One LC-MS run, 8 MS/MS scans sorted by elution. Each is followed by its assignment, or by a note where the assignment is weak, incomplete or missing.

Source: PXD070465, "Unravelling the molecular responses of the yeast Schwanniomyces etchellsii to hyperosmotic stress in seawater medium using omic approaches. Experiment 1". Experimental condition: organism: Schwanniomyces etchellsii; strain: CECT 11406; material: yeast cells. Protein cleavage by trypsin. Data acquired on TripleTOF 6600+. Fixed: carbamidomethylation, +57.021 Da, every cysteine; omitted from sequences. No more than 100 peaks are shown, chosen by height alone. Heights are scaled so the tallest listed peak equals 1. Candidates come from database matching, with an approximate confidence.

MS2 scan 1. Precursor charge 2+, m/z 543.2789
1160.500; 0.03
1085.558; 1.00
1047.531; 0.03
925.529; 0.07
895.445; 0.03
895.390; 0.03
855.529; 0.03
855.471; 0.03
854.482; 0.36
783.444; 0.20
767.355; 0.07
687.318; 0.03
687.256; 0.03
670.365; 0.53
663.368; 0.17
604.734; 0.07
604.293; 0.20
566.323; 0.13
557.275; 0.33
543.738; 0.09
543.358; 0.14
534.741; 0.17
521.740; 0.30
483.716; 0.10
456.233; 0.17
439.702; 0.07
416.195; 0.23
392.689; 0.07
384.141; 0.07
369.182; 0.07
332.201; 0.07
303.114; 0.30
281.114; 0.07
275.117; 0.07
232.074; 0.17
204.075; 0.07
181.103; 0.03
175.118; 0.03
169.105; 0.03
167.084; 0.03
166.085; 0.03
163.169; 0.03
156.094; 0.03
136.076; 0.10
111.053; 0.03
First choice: CAALITGSHR, confident
Calculated monoisotopic mass: 1084.5448 Da; Error: -1.4 ppm; Cleavages seen: 7 of 9; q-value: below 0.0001; Residues the ladder does not order: G7-H9
Explained peaks: 175.12 y1; 232.07 b2; 275.12 a3; 303.11 b3; 416.20 b4; 456.23 y4; 557.28 y5; 670.37 y6; 783.44 y7; 854.48 y8; 925.53 y9

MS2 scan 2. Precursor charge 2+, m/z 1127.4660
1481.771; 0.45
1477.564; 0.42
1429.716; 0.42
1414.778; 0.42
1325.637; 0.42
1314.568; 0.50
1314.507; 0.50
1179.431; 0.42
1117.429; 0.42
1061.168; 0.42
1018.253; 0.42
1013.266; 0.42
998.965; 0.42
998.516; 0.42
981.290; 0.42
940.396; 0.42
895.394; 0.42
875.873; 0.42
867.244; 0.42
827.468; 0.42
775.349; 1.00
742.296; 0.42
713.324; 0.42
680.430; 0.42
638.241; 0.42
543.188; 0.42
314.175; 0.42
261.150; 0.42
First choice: SNGELEFYDCTYEEENVR, possible
Explained peaks: 775.35 y6; 940.40 b8; 1314.51 y10; 1477.56 y11

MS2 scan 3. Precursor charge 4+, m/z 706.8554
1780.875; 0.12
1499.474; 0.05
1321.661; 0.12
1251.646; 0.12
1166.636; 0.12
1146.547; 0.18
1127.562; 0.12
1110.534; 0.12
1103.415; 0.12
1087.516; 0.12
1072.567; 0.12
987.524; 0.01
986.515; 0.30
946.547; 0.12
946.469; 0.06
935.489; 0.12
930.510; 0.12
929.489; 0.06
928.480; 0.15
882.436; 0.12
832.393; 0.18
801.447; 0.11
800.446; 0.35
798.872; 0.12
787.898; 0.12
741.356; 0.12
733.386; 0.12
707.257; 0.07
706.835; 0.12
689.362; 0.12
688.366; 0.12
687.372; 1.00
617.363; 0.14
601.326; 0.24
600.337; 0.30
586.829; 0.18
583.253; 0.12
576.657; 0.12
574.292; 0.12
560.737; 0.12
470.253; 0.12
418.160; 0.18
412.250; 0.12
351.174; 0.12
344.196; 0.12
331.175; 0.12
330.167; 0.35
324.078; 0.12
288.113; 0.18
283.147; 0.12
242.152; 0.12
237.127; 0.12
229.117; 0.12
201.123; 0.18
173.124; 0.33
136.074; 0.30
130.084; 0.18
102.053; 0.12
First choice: TVEVGAQNVFDKASGAYTGEISPEQVK, probable
Calculated monoisotopic mass: 2823.3927 Da; Error: -0.1 ppm; Cleavages seen: 8 of 26; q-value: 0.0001; Residues the ladder does not order: T1-V2, V4-G15, Y17-T18, G19-E20, P23-K27
Explained peaks: 130.08 y1-17; 136.07 imm(Y); 201.12 b2; 330.17 b3; 344.20 KASG internal; 600.34 y5; 687.37 y6; 787.90 b16(2+); 800.45 y7; 801.45 y7 13C; 986.52 y9; 987.52 y9 13C; 1321.66 y12

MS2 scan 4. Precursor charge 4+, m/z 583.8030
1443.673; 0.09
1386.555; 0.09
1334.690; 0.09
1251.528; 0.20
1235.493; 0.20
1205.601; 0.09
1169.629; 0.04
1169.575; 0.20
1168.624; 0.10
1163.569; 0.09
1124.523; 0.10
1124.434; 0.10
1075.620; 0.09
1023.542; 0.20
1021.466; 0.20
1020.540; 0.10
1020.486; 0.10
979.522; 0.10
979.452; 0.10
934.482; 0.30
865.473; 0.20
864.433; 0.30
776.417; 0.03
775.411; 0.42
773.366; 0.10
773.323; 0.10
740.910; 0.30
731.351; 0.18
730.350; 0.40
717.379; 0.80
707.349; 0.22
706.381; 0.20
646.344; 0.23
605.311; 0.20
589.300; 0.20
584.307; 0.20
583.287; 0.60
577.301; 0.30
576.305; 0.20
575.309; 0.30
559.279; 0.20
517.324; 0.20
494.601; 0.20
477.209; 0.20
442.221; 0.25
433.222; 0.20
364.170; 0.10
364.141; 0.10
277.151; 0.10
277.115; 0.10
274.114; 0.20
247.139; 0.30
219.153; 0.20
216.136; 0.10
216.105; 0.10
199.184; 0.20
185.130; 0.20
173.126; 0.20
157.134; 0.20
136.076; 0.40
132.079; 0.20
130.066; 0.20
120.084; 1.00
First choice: FVSGVSFEPSKFGVFAADAIEK, probable
Calculated monoisotopic mass: 2331.1787 Da; Error: +1.8 ppm; Cleavages seen: 5 of 21; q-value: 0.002; Residues the ladder does not order: F1-S6, F7-F12, G13-F15, D18-K22
Explained peaks: 120.08 imm(F); 130.07 y2-17(2+); 219.15 a2; 575.31 y5; 577.30 b6; 646.34 y6; 717.38 y7; 1020.54 y10

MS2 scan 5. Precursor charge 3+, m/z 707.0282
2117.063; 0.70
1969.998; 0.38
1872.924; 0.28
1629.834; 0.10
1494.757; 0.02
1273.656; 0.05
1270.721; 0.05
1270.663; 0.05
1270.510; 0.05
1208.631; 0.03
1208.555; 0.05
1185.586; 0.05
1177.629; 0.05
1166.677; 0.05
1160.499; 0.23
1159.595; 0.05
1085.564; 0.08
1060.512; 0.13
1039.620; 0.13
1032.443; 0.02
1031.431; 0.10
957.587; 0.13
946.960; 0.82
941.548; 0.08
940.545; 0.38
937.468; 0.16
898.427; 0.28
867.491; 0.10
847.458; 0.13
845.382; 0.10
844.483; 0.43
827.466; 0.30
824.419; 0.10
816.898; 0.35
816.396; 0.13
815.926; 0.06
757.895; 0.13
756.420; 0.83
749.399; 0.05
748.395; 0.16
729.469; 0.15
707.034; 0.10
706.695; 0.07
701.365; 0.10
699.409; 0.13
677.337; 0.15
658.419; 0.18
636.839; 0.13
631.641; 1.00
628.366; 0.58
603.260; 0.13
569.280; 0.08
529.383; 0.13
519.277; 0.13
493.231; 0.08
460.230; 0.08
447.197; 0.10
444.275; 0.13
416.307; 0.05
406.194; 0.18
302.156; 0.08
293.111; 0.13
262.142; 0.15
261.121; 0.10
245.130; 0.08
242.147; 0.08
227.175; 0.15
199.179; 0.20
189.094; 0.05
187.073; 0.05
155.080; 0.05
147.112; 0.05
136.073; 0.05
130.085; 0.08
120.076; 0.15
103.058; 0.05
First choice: LLPYWQDELSRDLLDDK, probable
Calculated monoisotopic mass: 2118.0633 Da; Error: -0.3 ppm; Cleavages seen: 7 of 16; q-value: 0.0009; Residues the ladder does not order: W5-R11, D12-L13, L14-D15
Explained peaks: 130.09 y1-17; 136.07 imm(Y); 147.11 y1; 199.18 a2; 227.18 b2; 262.14 y2; 631.64 y15(3+); 701.37 b11(2+); 707.03 precursor(3+); 816.90 y13(2+); 898.43 y14(2+); 946.96 y15(2+); 1629.83 b13
Probably mixed in: FPGWDIEGEELDAELLRK (3+, m/z 706.36): 245.13 b2; 529.38 y4; 603.26 b5; 845.38 b7; 1160.50 b10; 1970.00 y17

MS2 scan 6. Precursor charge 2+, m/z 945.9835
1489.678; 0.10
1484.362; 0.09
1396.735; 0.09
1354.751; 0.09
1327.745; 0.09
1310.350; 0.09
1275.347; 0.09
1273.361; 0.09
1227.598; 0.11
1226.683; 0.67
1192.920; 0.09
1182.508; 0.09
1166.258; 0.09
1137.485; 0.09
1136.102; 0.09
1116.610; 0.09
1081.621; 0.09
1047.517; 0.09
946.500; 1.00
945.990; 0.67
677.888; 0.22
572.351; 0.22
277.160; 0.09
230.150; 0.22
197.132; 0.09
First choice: [Acetyl]-MDFTKPETVLDLGNIR, possible
Explained peaks: 572.35 y5; 677.89 y12(2+); 945.99 precursor(2+); 946.50 precursor(2+) 13C; 1226.68 y11; 1354.75 y12

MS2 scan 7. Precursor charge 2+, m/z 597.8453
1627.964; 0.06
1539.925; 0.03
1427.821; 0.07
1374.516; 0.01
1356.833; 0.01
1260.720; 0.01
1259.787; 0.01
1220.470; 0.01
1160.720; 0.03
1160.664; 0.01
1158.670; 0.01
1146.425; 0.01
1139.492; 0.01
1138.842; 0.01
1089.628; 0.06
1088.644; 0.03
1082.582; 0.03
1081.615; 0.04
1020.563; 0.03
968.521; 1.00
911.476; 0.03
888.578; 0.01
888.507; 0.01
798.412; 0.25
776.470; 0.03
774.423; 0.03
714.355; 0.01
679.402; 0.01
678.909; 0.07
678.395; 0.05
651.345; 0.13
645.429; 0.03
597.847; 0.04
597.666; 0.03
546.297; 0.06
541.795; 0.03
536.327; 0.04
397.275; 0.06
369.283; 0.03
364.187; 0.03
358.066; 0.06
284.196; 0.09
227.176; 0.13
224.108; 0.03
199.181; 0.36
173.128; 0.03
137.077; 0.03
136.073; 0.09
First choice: LIGLFDTLFR, confident
Calculated monoisotopic mass: 1193.6808 Da; Error: -4.0 ppm; Cleavages seen: 7 of 9; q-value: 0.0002; Residues the ladder does not order: T7-F9
Explained peaks: 199.18 a2; 227.18 b2; 284.20 b3; 369.28 a4; 397.28 b4; 536.33 y4; 597.85 precursor(2+); 651.35 y5; 798.41 y6; 968.52 y8; 1020.56 b9; 1081.62 y9

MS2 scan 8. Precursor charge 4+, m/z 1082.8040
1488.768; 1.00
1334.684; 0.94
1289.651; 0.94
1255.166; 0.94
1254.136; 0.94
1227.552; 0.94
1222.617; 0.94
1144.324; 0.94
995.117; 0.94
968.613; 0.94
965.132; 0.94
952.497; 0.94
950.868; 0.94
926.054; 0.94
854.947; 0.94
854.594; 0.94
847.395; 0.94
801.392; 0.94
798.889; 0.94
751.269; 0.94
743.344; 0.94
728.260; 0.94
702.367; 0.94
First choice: TANHLATISEGASVLGWIVSDTPVSLIPEFKDSAQFWANR, possible
Explained peaks: 702.37 y18(3+); 854.95 b17(2+); 952.50 b19-17(2+); 1222.62 y10; 1254.14 b25(2+); 1334.68 b14-18; 1488.77 y26(2+)